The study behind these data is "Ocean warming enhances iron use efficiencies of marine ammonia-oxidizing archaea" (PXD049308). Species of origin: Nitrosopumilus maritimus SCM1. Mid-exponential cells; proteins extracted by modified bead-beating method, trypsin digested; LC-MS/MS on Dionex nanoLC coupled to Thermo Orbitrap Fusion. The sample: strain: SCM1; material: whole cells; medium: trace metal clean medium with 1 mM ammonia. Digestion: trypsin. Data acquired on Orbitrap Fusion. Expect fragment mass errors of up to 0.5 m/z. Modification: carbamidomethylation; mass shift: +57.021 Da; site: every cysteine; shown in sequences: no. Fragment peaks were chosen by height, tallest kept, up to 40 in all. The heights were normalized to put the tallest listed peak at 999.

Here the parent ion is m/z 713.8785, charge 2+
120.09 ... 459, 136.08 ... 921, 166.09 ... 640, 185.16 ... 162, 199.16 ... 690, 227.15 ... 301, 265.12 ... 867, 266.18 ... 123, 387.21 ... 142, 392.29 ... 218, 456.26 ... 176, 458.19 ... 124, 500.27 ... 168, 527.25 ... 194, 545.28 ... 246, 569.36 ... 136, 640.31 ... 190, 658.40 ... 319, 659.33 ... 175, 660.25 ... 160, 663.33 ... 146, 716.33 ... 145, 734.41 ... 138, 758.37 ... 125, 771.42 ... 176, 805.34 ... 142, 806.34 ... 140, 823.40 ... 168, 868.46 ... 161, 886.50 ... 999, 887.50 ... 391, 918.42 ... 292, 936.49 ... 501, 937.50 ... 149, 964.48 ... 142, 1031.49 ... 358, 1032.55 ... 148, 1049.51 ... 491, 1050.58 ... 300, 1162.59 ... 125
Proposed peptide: LISDASALDYIVF (0.99)
Elemental formula: C67H103N13O21 | Precursor error: +2.3 ppm | Share of listed intensity explained: 69% | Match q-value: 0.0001 | Protein's organism: Nitrosopumilus maritimus | Order not fixed by the main ion series: S3-A5, S6-A7
Marked peaks: 120.09 [imm F]; 136.08 [imm Y]; 166.09 [y1]; 199.16 [a2]; 227.15 [b2]; 265.12 [y2]; 500.27 [b5]; 569.36 [b6-H2O]; 640.31 [b7-H2O]; 658.40 [b7]; 659.33 [b7 iso1]; 771.42 [b8]; 868.46 [b9-H2O]; 886.50 [b9]; 887.50 [b9 iso1]; 1031.49 [b10-H2O]; 1032.55 [b10-H2O iso1]; 1049.51 [b10]; 1050.58 [b10 iso1]; 1162.59 [b11]